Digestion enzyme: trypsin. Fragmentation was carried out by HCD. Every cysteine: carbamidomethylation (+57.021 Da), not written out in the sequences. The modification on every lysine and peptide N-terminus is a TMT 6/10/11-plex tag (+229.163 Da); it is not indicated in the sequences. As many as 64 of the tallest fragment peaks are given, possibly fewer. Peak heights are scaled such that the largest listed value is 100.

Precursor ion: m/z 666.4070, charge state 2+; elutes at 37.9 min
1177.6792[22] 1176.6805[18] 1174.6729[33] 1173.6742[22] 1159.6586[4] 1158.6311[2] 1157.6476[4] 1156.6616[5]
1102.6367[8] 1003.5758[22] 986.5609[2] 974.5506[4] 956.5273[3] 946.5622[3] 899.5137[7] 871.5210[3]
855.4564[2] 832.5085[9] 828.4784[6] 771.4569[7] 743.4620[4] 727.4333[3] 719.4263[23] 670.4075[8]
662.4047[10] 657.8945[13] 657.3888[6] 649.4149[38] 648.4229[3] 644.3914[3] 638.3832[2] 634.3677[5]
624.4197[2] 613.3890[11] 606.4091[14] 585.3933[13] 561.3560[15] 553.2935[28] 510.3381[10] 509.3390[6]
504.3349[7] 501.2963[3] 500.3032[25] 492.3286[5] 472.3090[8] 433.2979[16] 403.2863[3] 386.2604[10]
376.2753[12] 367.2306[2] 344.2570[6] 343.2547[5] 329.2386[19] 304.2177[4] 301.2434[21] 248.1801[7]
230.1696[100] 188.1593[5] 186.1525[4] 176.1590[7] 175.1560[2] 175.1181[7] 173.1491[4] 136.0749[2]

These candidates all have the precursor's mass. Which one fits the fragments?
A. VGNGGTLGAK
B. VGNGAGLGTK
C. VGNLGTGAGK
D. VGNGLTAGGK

Which one? C, VGNLGTGAGK.

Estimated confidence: 99%
Peak assignments:
intact tag	230.1696
a1	301.2434
b1	329.2386
y1	376.2753
b2	386.2604
y2	433.2979
a3	472.3090
b3	500.3032
y3	504.3349
y4	561.3560
a4	585.3933
b4	613.3890
y5-H2O	644.3914
precursor-NH3^2+	657.8945
y5	662.4047
b5	670.4075
y6	719.4263
a6	743.4620
b6	771.4569
b7	828.4784
y7	832.5085
a8	871.5210
b8	899.5137
y9	1003.5758